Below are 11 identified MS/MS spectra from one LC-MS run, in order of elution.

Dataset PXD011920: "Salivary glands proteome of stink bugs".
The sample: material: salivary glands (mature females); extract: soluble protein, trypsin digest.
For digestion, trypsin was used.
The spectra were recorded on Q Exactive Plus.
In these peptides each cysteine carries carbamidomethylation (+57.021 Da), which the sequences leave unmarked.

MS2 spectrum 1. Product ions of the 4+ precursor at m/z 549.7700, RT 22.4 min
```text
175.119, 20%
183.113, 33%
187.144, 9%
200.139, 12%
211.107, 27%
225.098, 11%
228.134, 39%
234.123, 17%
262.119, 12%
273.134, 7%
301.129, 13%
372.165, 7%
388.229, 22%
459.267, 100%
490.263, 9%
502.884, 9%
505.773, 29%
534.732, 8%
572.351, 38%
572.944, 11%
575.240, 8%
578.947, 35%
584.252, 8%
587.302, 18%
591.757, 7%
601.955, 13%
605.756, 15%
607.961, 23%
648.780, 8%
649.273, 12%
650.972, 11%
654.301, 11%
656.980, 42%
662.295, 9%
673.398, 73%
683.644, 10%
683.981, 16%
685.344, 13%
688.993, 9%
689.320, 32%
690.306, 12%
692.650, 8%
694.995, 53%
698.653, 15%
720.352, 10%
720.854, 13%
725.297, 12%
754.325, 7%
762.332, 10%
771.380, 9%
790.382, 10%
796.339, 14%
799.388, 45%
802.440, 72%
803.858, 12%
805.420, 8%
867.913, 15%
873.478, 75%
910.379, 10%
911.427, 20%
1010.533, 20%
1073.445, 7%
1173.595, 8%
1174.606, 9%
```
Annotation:
175.119	y(1)
200.139	a(2)
211.107	b(2)-NH3
225.098	int. SH
228.134	b(2)
234.123	int. NF-CO
262.119	int. NF
273.134	int. YH-CO
301.129	int. YH
372.165	int. FSH
388.229	y(3)
459.267	y(4)
505.773	y(9)^2
572.351	y(5)
578.947	y(15)^3
587.302	y(10)^2
607.961	y(16)^3
656.980	y(17)^3
662.295	b(11)^2
673.398	y(6)
694.995	y(18)^3
720.352	y(12)^2
720.854	y(12)^2+i
762.332	b(13)^2
790.382	y(14)-H2O^2
799.388	y(14)^2
802.440	y(7)
803.858	b(14)-H2O^2
867.913	y(15)^2
873.478	y(8)
911.427	y(16)^2
1010.533	y(9)
1173.595	y(10)
1174.606	y(10)+i
Hits:
1. LNFSHGTHEYHAETIANVR (confidence 0.99)
Elemental formula: C96H142N30O30
Bonds covered: 15 of 18
Stretches of unproven order: G6-T7, H8-E9, N17-V18

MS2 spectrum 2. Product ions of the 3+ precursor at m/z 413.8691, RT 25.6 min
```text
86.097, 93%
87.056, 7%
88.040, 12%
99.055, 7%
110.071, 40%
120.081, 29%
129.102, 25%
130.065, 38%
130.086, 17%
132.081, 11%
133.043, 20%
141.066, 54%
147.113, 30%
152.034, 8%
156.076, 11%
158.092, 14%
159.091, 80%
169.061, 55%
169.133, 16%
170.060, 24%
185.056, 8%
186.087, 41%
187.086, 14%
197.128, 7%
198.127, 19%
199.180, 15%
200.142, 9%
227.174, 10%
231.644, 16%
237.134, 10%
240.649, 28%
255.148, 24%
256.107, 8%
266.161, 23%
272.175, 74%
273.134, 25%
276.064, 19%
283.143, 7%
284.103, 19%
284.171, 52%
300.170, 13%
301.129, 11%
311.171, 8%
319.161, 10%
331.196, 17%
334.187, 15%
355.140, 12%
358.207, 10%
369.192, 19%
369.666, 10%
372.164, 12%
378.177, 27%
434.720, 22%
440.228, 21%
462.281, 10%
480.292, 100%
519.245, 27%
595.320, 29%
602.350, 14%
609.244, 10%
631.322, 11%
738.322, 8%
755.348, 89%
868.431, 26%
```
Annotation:
86.097	imm(L/I)
87.056	imm(N)
88.040	imm(D)
110.071	imm(H)
129.102	y(1)-H2O
130.086	y(1)-NH3
133.043	imm(C(cam))
147.113	y(1)
158.092	a(2)
159.091	imm(W)
169.061	b(2)-NH3
169.133	int. PV-CO
186.087	b(2)
197.128	int. PV
237.134	int. VH
240.649	y(4)^2
266.161	y(2)-H2O
272.175	int. WI-CO
273.134	int. NW-CO
276.064	int. CD
284.171	y(2)
300.170	int. WI
301.129	int. NW
334.187	int. PVH
355.140	b(3)-NH3
369.666	y(6)-NH3^2
372.164	b(3)
378.177	y(6)^2
434.720	y(7)^2
462.281	y(4)-H2O
480.292	y(4)
519.245	y(8)-NH3^2
595.320	y(5)
738.322	y(6)-NH3
755.348	y(6)
868.431	y(7)
Hits:
1. ANWICDPVHK (confidence 0.99)
Elemental formula: C55H82N16O15S
Bonds covered: 7 of 9
Stretches of unproven order: A1-N2, P7-V8

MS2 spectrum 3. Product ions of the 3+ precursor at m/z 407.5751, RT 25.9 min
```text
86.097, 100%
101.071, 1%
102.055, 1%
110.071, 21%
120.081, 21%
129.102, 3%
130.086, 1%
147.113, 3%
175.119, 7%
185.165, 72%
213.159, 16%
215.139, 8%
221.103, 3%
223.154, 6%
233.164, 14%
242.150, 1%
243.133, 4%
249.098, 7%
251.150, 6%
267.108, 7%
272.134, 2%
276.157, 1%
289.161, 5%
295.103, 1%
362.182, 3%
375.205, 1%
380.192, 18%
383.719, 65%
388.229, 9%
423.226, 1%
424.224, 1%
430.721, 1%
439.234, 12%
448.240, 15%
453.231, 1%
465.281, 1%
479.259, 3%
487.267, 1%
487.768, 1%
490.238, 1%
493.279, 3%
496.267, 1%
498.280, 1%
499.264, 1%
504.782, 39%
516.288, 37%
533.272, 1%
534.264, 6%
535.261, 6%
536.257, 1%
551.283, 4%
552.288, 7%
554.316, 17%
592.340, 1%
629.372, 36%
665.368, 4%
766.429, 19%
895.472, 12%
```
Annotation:
86.097	imm(L/I)
101.071	imm(Q)
102.055	imm(E)
110.071	imm(H)
175.119	y(1)
185.165	a(2)
213.159	b(2)
215.139	int. IE-CO
223.154	int. HI-CO
242.150	int. IQ
243.133	int. IE
249.098	int. EH-H2O
251.150	int. HI
267.108	int. EH
272.134	y(2)-NH3
289.161	y(2)
362.182	int. IEH-H2O
375.205	y(6)-NH3^2
380.192	int. IEH
383.719	y(6)^2
388.229	y(3)
439.234	y(7)-H2O^2
448.240	y(7)^2
479.259	int. VIEH
493.279	int. IEHI
496.267	y(8)-NH3^2
498.280	y(4)-H2O
499.264	y(4)-NH3
504.782	y(8)^2
516.288	y(4)
554.316	y(9)^2
592.340	b(5)
629.372	y(5)
766.429	y(6)
895.472	y(7)
Hits:
1. LVIEHIQVNR (confidence 0.99)
Elemental formula: C54H93N17O15
Bonds covered: 9 of 9
Stretches of unproven order: none

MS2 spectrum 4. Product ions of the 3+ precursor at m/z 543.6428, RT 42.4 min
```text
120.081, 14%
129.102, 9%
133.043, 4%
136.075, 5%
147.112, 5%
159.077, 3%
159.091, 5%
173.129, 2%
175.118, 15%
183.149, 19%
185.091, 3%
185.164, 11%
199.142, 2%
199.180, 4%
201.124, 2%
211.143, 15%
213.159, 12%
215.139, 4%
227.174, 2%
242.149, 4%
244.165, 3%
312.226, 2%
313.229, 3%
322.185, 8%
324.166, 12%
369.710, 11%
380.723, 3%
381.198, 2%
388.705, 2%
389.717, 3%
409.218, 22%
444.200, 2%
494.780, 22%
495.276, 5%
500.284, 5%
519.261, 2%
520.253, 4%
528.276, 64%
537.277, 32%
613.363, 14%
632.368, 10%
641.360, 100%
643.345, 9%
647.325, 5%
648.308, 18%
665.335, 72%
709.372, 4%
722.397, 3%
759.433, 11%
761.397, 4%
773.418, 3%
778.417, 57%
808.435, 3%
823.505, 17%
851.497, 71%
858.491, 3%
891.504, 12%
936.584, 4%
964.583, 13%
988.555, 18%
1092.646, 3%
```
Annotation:
120.081	imm(F)
175.118	y(1)
183.149	int. IP-CO
199.180	int. LL-CO
211.143	int. IP
227.174	int. LL
242.149	int. LQ
322.185	y(2)
324.166	y(5)-H2O^2
369.710	b(6)^2
381.198	y(6)-NH3^2
389.717	y(6)^2
409.218	y(3)
494.780	y(8)^2
500.284	a(4)
519.261	y(4)-H2O
520.253	y(4)-NH3
528.276	b(4)
537.277	y(4)
613.363	a(5)
641.360	b(5)
647.325	y(5)-H2O
648.308	y(5)-NH3
665.335	y(5)
761.397	y(6)-NH3
778.417	y(6)
823.505	a(7)
851.497	b(7)
891.504	y(7)
936.584	a(8)
964.583	b(8)
988.555	y(8)
1092.646	b(9)
Hits:
1. RLEEIPLLQQSFR (confidence 0.99)
Elemental formula: C73H121N21O21
Bonds covered: 9 of 12
Stretches of unproven order: R1-E4

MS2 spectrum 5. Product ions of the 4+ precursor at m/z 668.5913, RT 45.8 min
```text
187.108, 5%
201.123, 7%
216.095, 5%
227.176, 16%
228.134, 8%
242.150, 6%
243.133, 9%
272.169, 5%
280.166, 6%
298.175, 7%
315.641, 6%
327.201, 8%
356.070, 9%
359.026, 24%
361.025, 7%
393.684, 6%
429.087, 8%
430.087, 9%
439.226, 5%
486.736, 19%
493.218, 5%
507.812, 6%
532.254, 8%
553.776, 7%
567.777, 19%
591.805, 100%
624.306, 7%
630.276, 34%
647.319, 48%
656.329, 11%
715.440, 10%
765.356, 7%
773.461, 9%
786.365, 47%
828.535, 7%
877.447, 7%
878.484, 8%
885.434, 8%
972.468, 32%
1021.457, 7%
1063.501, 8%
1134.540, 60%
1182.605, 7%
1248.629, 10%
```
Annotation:
187.108	int. VS
201.123	int. SL
227.176	int. LL
242.150	int. GAL
243.133	int. LE
298.175	a(3)
315.641	y(5)^2
393.684	y(7)^2
439.226	b(8)^2
486.736	y(9)^2
493.218	y(4)
532.254	b(10)^2
567.777	b(11)^2
591.805	y(11)^2
624.306	b(12)^2
630.276	y(5)
647.319	y(12)-H2O^2
656.329	y(12)^2
786.365	y(7)
877.447	b(8)
885.434	y(8)
972.468	y(9)
1063.501	b(10)
1134.540	b(11)
1182.605	y(11)
Hits:
1. LPDHVSLDEGALLEPLSVGVHACSR (confidence 0.90)
Elemental formula: C115H187N33O38S
Bonds covered: 11 of 24
Stretches of unproven order: L1-D8, E9-G10, P15-L16, G19-V20, A22-R25

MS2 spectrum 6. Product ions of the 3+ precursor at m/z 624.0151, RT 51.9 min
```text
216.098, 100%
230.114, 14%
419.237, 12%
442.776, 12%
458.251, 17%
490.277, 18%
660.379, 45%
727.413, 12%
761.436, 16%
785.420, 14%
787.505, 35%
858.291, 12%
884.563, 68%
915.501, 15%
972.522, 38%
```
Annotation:
216.098	int. GTG
230.114	b(2)
419.237	y(3)
458.251	y(9)^2
490.277	y(4)
660.379	y(6)
761.436	y(7)
785.420	b(7)
915.501	y(9)
972.522	y(10)
Hits:
1. TQTPIIMIGPGTGLAPFR (confidence 0.90)
Elemental formula: C85H140N22O23S
Bonds covered: 8 of 17
Stretches of unproven order: T1-Q2, T3-M7, P10-G11, G13-L14, P16-R18

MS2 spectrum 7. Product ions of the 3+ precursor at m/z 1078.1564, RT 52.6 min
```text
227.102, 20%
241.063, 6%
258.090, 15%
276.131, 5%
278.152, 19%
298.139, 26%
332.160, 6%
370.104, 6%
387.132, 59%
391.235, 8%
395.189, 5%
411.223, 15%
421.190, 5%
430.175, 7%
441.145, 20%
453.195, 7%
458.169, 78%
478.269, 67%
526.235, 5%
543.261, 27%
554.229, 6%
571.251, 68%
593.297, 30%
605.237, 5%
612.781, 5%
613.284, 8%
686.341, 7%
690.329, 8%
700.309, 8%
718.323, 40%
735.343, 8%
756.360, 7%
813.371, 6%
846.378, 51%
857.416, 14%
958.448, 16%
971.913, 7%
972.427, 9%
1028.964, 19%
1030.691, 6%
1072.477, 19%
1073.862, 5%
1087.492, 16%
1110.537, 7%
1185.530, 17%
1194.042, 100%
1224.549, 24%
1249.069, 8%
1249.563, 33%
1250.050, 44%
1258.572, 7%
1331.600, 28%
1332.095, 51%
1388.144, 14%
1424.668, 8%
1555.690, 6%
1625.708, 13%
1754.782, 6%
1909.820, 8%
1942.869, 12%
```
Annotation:
227.102	int. PE
258.090	b(2)
276.131	int. FQ
278.152	y(2)
298.139	int. PEA
332.160	int. PSF
387.132	b(3)
391.235	y(3)
411.223	int. PEAL
430.175	a(4)
458.169	b(4)
478.269	y(4)
543.261	a(5)
571.251	b(5)
593.297	y(5)
612.781	y(10)^2
690.329	a(6)
700.309	b(6)-H2O
718.323	b(6)
756.360	y(6)
813.371	y(14)^2
846.378	b(7)
857.416	y(7)
958.448	y(8)
971.913	y(17)^2
1072.477	precursor-NH3^3
1087.492	y(9)
1185.530	y(21)-NH3^2
1194.042	y(21)^2
1224.549	y(10)
1249.069	y(22)-H2O^2
1249.563	y(22)-NH3^2
1331.600	y(23)^2
1332.095	y(23)^2+i
1388.144	y(24)^2
1625.708	y(14)
1754.782	y(15)
Hits:
1. CPEALFQPSFLGMEACGIHETTYDSIMK (confidence 0.99)
Elemental formula: C141H214N34O45S4
Bonds covered: 18 of 27
Stretches of unproven order: C1-P2, P8-L11, G12-M13, A15-I18, M27-K28

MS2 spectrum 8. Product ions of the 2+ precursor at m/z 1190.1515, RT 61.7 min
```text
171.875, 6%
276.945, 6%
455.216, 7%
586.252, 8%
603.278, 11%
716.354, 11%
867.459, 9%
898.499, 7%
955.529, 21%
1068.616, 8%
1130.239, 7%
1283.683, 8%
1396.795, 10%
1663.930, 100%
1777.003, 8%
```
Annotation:
455.216	b(4)-NH3
586.252	b(5)-NH3
603.278	b(5)
716.354	b(6)
898.499	y(8)
955.529	y(9)
1068.616	y(10)
1283.683	y(12)
1396.795	y(13)
1663.930	y(16)
1777.003	y(17)
Hits:
1. QITEMLPGILSQLGPEGLNQLK (confidence 0.90)
Elemental formula: C105H179N27O33S
Bonds covered: 7 of 21
Stretches of unproven order: Q1-M5, P7-I9, S11-Q12, P15-K22

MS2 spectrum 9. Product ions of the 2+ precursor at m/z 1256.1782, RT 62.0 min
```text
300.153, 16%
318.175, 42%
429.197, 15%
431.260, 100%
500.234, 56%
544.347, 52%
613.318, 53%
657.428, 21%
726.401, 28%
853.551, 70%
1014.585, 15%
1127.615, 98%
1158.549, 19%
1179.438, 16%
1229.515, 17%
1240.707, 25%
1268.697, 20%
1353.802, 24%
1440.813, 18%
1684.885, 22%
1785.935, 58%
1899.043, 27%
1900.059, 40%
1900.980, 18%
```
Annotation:
300.153	int. LDA
318.175	y(3)
429.197	b(4)
431.260	y(4)
500.234	b(5)
544.347	y(5)
613.318	b(6)
657.428	y(6)
726.401	b(7)
853.551	y(8)
1127.615	y(10)
1158.549	b(11)
1240.707	y(11)
1353.802	y(12)
1440.813	y(13)
1684.885	y(15)
1785.935	y(16)
1899.043	y(17)
1900.059	y(17)+i
Hits:
1. AELDALLTDESLINCPVLILGNK (confidence 0.99)
Elemental formula: C110H187N27O37S
Bonds covered: 14 of 22
Stretches of unproven order: A1-D4, D9-E10, N14-C15, P16-V17, G21-K23

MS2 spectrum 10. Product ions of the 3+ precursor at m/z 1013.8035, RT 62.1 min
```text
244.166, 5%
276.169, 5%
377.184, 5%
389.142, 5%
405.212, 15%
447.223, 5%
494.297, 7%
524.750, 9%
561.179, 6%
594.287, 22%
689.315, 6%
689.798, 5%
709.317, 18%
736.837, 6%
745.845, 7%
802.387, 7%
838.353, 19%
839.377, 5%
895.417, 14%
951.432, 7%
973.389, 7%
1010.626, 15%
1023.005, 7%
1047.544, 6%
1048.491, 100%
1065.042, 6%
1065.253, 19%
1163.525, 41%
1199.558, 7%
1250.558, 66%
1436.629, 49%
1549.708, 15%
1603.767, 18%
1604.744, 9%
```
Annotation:
276.169	b(2)
389.142	int. WSD
405.212	b(3)
447.223	y(4)
524.750	y(9)^2
594.287	y(5)
689.315	b(12)^2
709.317	y(6)
736.837	b(13)-H2O^2
745.845	b(13)^2
802.387	b(14)^2
838.353	y(7)
895.417	b(15)^2
951.432	y(8)
1048.491	y(9)
1163.525	y(10)
1250.558	y(11)
1436.629	y(12)
1549.708	y(13)
1603.767	b(14)
Hits:
1. FKEPPAFGPMCDLLWSDPLEDFGNEK (confidence 0.99)
Elemental formula: C139H199N31O42S2
Bonds covered: 13 of 25
Stretches of unproven order: F1-K2, P4-D12, G23-K26

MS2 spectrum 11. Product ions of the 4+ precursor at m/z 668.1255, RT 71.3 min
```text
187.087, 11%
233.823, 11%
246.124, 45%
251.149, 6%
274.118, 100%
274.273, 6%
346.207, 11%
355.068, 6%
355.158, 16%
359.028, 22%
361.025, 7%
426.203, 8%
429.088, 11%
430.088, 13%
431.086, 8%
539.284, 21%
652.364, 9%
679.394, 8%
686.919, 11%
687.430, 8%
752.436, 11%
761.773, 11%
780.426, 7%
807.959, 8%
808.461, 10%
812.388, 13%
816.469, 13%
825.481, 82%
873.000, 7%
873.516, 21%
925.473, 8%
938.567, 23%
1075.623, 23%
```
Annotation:
246.124	a(2)
251.149	int. IH
274.118	b(2)
346.207	y(3)
355.158	int. PAGE
539.284	int. PAGEAL
686.919	y(13)^2
752.436	y(14)^2
761.773	y(22)^3
807.959	y(15)-NH3^2
808.461	y(8)-NH3
812.388	b(8)
816.469	y(15)^2
825.481	y(8)
873.000	y(16)^2
925.473	b(9)
938.567	y(9)
1075.623	y(10)
Hits:
1. SWLPAGEALLQMIAIHLPSPVVAQK (confidence 0.90)
Elemental formula: C124H201N31O32S
Bonds covered: 11 of 24
Stretches of unproven order: S1-W2, P4-A8, I13-I15, P18-V22, A23-K25